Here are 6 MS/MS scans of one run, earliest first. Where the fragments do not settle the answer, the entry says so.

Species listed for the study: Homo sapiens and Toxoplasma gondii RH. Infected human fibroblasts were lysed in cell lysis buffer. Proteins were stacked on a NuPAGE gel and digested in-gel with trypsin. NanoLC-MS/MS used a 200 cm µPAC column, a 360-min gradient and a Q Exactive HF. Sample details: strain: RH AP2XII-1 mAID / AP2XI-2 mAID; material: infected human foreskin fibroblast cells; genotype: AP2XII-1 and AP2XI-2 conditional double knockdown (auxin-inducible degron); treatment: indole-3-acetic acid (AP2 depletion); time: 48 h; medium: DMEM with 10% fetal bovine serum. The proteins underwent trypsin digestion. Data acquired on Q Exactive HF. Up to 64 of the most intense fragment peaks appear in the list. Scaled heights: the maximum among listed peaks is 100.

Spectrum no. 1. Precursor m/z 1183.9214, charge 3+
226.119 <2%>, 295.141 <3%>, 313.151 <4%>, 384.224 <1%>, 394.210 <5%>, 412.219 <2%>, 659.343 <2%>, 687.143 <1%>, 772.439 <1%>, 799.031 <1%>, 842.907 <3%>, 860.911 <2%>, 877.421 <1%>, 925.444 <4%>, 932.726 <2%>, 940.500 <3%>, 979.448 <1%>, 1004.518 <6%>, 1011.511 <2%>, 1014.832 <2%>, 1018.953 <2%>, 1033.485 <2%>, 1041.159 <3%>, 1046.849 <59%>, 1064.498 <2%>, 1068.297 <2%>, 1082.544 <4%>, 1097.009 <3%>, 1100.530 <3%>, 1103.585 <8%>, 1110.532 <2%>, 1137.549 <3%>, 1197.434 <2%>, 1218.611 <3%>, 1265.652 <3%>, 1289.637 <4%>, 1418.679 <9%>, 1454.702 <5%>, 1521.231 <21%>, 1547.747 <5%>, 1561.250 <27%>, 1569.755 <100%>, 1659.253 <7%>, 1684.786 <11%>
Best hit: PQSVPPVGNFSGLAAAVGTDHEEADVTMLQSATPR
P(correct): 90%
Close rivals: none in contention
Peaks accounted for:
226.119 <2%> <b2>, 295.141 <3%> <b3-H2O>, 313.151 <4%> <b3>, 384.224 <1%> <a4>, 394.210 <5%> <b4-H2O>, 412.219 <2%> <b4>, 659.343 <2%> <y6>, 687.143 <1%> <unknown>, 772.439 <1%> <y7>, 799.031 <1%> <unknown>, 842.907 <3%> <y15^2>, 860.911 <2%> <unknown>, 877.421 <1%> <unknown>, 925.444 <4%> <unknown>, 932.726 <2%> <unknown>, 940.500 <3%> <unknown>, 979.448 <1%> <y18^2>, 1004.518 <6%> <y9>, 1011.511 <2%> <unknown>, 1014.832 <2%> <unknown>, 1018.953 <2%> <unknown>, 1033.485 <2%> <unknown>, 1041.159 <3%> <unknown>, 1046.849 <59%> <unknown>, 1064.498 <2%> <y20^2>, 1068.297 <2%> <unknown>, 1082.544 <4%> <unknown>, 1097.009 <3%> <unknown>, 1100.530 <3%> <unknown>, 1103.585 <8%> <y10>, 1110.532 <2%> <unknown>, 1137.549 <3%> <unknown>, 1197.434 <2%> <unknown>, 1218.611 <3%> <y11>, 1265.652 <3%> <unknown>, 1289.637 <4%> <y12>, 1418.679 <9%> <y13>, 1454.702 <5%> <unknown>, 1521.231 <21%> <y30^2>, 1547.747 <5%> <y14>, 1561.250 <27%> <y31-NH3^2>, 1569.755 <100%> <y31^2>, 1659.253 <7%> <unknown>, 1684.786 <11%> <y15>

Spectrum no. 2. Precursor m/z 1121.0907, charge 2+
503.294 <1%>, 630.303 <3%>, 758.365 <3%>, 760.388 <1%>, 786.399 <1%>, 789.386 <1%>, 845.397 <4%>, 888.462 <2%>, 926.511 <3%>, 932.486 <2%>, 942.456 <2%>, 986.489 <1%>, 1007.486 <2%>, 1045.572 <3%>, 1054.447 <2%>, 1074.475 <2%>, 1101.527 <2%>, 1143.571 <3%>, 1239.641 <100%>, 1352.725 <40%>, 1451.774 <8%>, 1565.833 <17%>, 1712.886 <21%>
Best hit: IQGGTAFNVIPSEYFIGGTIR as its M+1 isotope
P(correct): 90%
Close rivals: none in contention
Peaks accounted for:
503.294 <1%> <y5>, 630.303 <3%> <unknown>, 758.365 <3%> <unknown>, 760.388 <1%> <unknown>, 786.399 <1%> <unknown>, 789.386 <1%> <b8>, 845.397 <4%> <unknown>, 888.462 <2%> <b9>, 926.511 <3%> <y8>, 932.486 <2%> <unknown>, 942.456 <2%> <unknown>, 986.489 <1%> <unknown>, 1007.486 <2%> <unknown>, 1045.572 <3%> <unknown>, 1054.447 <2%> <unknown>, 1074.475 <2%> <unknown>, 1101.527 <2%> <unknown>, 1143.571 <3%> <unknown>, 1239.641 <100%> <y11>, 1352.725 <40%> <y12>, 1451.774 <8%> <y13>, 1565.833 <17%> <y14>, 1712.886 <21%> <y15>

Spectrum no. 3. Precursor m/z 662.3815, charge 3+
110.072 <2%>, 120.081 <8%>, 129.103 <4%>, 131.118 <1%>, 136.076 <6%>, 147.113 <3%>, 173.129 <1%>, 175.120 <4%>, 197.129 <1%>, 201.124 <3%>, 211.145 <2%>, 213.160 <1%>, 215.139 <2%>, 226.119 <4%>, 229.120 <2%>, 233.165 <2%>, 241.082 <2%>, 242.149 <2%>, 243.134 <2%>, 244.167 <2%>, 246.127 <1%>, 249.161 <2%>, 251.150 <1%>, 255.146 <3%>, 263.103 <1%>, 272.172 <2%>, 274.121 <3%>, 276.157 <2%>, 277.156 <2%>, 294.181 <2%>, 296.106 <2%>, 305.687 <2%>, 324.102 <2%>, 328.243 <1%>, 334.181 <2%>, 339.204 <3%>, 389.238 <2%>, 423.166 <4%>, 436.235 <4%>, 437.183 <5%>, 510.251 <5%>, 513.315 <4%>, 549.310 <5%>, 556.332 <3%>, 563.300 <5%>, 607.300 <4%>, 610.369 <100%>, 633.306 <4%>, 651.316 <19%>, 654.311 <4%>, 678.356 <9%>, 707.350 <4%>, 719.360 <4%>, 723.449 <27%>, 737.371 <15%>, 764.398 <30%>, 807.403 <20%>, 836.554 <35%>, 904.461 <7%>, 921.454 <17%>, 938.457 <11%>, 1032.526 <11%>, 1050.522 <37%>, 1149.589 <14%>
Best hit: [Delta:H(2)C(2)]-KYDAFLASQVLIPQIPR
P(correct): 25%
Close rivals: other (prob. 75%)
Peaks accounted for:
110.072 <2%> <unknown>, 120.081 <8%> <F immonium>, 129.103 <4%> <unknown>, 131.118 <1%> <unknown>, 136.076 <6%> <Y immonium>, 147.113 <3%> <unknown>, 173.129 <1%> <unknown>, 175.120 <4%> <y1>, 197.129 <1%> <unknown>, 201.124 <3%> <unknown>, 211.145 <2%> <int. IP>, 213.160 <1%> <int. VL>, 215.139 <2%> <unknown>, 226.119 <4%> <int. PQ>, 229.120 <2%> <unknown>, 233.165 <2%> <unknown>, 241.082 <2%> <unknown>, 242.149 <2%> <int. QI>, 243.134 <2%> <unknown>, 244.167 <2%> <unknown>, 246.127 <1%> <unknown>, 249.161 <2%> <unknown>, 251.150 <1%> <unknown>, 255.146 <3%> <y2-NH3>, 263.103 <1%> <unknown>, 272.172 <2%> <y2>, 274.121 <3%> <unknown>, 276.157 <2%> <unknown>, 277.156 <2%> <unknown>, 294.181 <2%> <unknown>, 296.106 <2%> <unknown>, 305.687 <2%> <y5^2>, 324.102 <2%> <unknown>, 328.243 <1%> <unknown>, 334.181 <2%> <unknown>, 339.204 <3%> <int. IPQ>, 389.238 <2%> <unknown>, 423.166 <4%> <unknown>, 436.235 <4%> <unknown>, 437.183 <5%> <unknown>, 510.251 <5%> <unknown>, 513.315 <4%> <y4>, 549.310 <5%> <unknown>, 556.332 <3%> <unknown>, 563.300 <5%> <unknown>, 607.300 <4%> <unknown>, 610.369 <100%> <y5>, 633.306 <4%> <b5-H2O>, 651.316 <19%> <b5>, 654.311 <4%> <unknown>, 678.356 <9%> <unknown>, 707.350 <4%> <unknown>, 719.360 <4%> <unknown>, 723.449 <27%> <y6>, 737.371 <15%> <unknown>, 764.398 <30%> <b6>, 807.403 <20%> <unknown>, 836.554 <35%> <unknown>, 904.461 <7%> <b8-H2O>, 921.454 <17%> <unknown>, 938.457 <11%> <unknown>, 1032.526 <11%> <b9-H2O>, 1050.522 <37%> <b9>, 1149.589 <14%> <b10>

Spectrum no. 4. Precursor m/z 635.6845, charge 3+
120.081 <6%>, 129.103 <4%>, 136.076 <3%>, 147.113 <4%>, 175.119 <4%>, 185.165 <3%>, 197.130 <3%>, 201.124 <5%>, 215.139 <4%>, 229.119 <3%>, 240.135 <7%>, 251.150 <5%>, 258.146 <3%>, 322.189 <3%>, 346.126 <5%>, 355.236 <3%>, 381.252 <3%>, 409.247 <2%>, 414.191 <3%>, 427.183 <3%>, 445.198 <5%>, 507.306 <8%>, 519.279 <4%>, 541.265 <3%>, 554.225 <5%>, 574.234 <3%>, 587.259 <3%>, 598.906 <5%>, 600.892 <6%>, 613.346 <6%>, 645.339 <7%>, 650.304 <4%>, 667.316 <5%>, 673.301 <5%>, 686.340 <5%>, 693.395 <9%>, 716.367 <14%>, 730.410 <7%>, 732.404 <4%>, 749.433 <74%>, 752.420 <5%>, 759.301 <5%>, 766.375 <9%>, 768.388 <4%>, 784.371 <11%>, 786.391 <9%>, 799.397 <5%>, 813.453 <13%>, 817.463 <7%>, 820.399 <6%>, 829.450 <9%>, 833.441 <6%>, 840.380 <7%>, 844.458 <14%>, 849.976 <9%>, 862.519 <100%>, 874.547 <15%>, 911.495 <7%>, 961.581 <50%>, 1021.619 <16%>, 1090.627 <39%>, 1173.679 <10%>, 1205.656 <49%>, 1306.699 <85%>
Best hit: ASVLDITDEVILEK[Carbamidomethyl]FR
P(correct): 75%
Close rivals: other (prob. 25%)
Peaks accounted for:
120.081 <6%> <F immonium>, 129.103 <4%> <unknown>, 136.076 <3%> <unknown>, 147.113 <4%> <unknown>, 175.119 <4%> <y1>, 185.165 <3%> <unknown>, 197.130 <3%> <int. IT-H2O>, 201.124 <5%> <int. LD-CO>, 215.139 <4%> <int. IT>, 229.119 <3%> <int. LD>, 240.135 <7%> <b3-H2O>, 251.150 <5%> <unknown>, 258.146 <3%> <b3>, 322.189 <3%> <y2>, 346.126 <5%> <int. TDE>, 355.236 <3%> <unknown>, 381.252 <3%> <unknown>, 409.247 <2%> <unknown>, 414.191 <3%> <unknown>, 427.183 <3%> <unknown>, 445.198 <5%> <unknown>, 507.306 <8%> <y3>, 519.279 <4%> <unknown>, 541.265 <3%> <unknown>, 554.225 <5%> <unknown>, 574.234 <3%> <unknown>, 587.259 <3%> <unknown>, 598.906 <5%> <unknown>, 600.892 <6%> <unknown>, 613.346 <6%> <unknown>, 645.339 <7%> <y10-NH3^2>, 650.304 <4%> <unknown>, 667.316 <5%> <unknown>, 673.301 <5%> <unknown>, 686.340 <5%> <unknown>, 693.395 <9%> <unknown>, 716.367 <14%> <unknown>, 730.410 <7%> <unknown>, 732.404 <4%> <y5-NH3>, 749.433 <74%> <y5>, 752.420 <5%> <unknown>, 759.301 <5%> <unknown>, 766.375 <9%> <unknown>, 768.388 <4%> <unknown>, 784.371 <11%> <unknown>, 786.391 <9%> <unknown>, 799.397 <5%> <unknown>, 813.453 <13%> <unknown>, 817.463 <7%> <unknown>, 820.399 <6%> <unknown>, 829.450 <9%> <unknown>, 833.441 <6%> <unknown>, 840.380 <7%> <unknown>, 844.458 <14%> <unknown>, 849.976 <9%> <unknown>, 862.519 <100%> <y6>, 874.547 <15%> <unknown>, 911.495 <7%> <unknown>, 961.581 <50%> <y7>, 1021.619 <16%> <unknown>, 1090.627 <39%> <y8>, 1173.679 <10%> <unknown>, 1205.656 <49%> <y9>, 1306.699 <85%> <y10>

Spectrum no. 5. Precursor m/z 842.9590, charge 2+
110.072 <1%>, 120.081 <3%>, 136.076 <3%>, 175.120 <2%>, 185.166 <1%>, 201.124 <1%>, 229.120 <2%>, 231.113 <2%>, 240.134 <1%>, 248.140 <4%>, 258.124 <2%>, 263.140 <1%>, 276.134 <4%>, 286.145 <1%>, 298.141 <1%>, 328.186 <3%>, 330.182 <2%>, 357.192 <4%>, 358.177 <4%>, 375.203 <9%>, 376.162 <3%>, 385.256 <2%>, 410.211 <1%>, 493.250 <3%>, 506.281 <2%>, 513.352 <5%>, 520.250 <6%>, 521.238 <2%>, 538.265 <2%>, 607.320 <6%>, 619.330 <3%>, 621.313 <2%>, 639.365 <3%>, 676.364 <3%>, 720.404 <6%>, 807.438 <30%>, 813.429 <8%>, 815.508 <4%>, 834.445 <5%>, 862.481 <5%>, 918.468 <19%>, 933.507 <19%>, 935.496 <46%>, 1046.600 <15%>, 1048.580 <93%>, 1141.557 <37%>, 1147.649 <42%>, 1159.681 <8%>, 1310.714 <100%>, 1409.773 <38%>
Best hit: QFVYVLQSLTLW[Dioxidation]R
P(correct): 90%
Close rivals: none in contention
Peaks accounted for:
110.072 <1%> <unknown>, 120.081 <3%> <F immonium>, 136.076 <3%> <Y immonium>, 175.120 <2%> <y1>, 185.166 <1%> <unknown>, 201.124 <1%> <int. SL>, 229.120 <2%> <unknown>, 231.113 <2%> <unknown>, 240.134 <1%> <unknown>, 248.140 <4%> <a2>, 258.124 <2%> <b2-H2O>, 263.140 <1%> <int. VY>, 276.134 <4%> <b2>, 286.145 <1%> <unknown>, 298.141 <1%> <unknown>, 328.186 <3%> <unknown>, 330.182 <2%> <unknown>, 357.192 <4%> <b3-H2O>, 358.177 <4%> <b3-NH3>, 375.203 <9%> <b3>, 376.162 <3%> <y2-NH3>, 385.256 <2%> <unknown>, 410.211 <1%> <int. FVY>, 493.250 <3%> <unknown>, 506.281 <2%> <unknown>, 513.352 <5%> <unknown>, 520.250 <6%> <unknown>, 521.238 <2%> <b4-NH3>, 538.265 <2%> <b4>, 607.320 <6%> <y4>, 619.330 <3%> <b5-H2O>, 621.313 <2%> <unknown>, 639.365 <3%> <unknown>, 676.364 <3%> <unknown>, 720.404 <6%> <y5>, 807.438 <30%> <y6>, 813.429 <8%> <unknown>, 815.508 <4%> <unknown>, 834.445 <5%> <p-NH3^2>, 862.481 <5%> <unknown>, 918.468 <19%> <y7-NH3>, 933.507 <19%> <unknown>, 935.496 <46%> <y7>, 1046.600 <15%> <unknown>, 1048.580 <93%> <y8>, 1141.557 <37%> <unknown>, 1147.649 <42%> <y9>, 1159.681 <8%> <unknown>, 1310.714 <100%> <y10>, 1409.773 <38%> <y11>

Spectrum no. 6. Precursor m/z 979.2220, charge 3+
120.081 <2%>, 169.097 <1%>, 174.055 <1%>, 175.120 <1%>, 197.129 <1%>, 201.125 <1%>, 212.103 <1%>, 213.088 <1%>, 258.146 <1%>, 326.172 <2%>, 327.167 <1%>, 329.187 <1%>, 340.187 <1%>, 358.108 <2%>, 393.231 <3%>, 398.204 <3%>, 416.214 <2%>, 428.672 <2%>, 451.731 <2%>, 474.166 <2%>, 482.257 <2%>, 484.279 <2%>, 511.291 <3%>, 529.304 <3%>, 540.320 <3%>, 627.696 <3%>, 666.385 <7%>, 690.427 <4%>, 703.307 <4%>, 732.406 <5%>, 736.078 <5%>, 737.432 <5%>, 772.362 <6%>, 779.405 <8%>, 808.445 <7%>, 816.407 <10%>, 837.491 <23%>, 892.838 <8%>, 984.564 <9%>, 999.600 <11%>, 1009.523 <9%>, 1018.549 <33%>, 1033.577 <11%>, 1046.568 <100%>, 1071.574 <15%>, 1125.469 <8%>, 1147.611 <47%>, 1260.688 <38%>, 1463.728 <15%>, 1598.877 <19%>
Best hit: SSLGALPPSLSLAAAGPAILTPAVASLDAFR as its M+1 isotope
P(correct): 90%
Close rivals: none in contention
Peaks accounted for:
120.081 <2%> <F immonium>, 169.097 <1%> <int. PA>, 174.055 <1%> <unknown>, 175.120 <1%> <y1>, 197.129 <1%> <unknown>, 201.125 <1%> <int. SL>, 212.103 <1%> <unknown>, 213.088 <1%> <unknown>, 258.146 <1%> <int. SLG>, 326.172 <2%> <unknown>, 327.167 <1%> <b4-H2O>, 329.187 <1%> <unknown>, 340.187 <1%> <unknown>, 358.108 <2%> <unknown>, 393.231 <3%> <y3>, 398.204 <3%> <b5-H2O>, 416.214 <2%> <b5>, 428.672 <2%> <unknown>, 451.731 <2%> <unknown>, 474.166 <2%> <unknown>, 482.257 <2%> <unknown>, 484.279 <2%> <unknown>, 511.291 <3%> <b6-H2O>, 529.304 <3%> <b6>, 540.320 <3%> <unknown>, 627.696 <3%> <unknown>, 666.385 <7%> <unknown>, 690.427 <4%> <unknown>, 703.307 <4%> <unknown>, 732.406 <5%> <unknown>, 736.078 <5%> <unknown>, 737.432 <5%> <unknown>, 772.362 <6%> <unknown>, 779.405 <8%> <y7>, 808.445 <7%> <unknown>, 816.407 <10%> <unknown>, 837.491 <23%> <unknown>, 892.838 <8%> <unknown>, 984.564 <9%> <unknown>, 999.600 <11%> <unknown>, 1009.523 <9%> <unknown>, 1018.549 <33%> <unknown>, 1033.577 <11%> <unknown>, 1046.568 <100%> <y10>, 1071.574 <15%> <unknown>, 1125.469 <8%> <unknown>, 1147.611 <47%> <y11>, 1260.688 <38%> <y12>, 1463.728 <15%> <unknown>, 1598.877 <19%> <y16>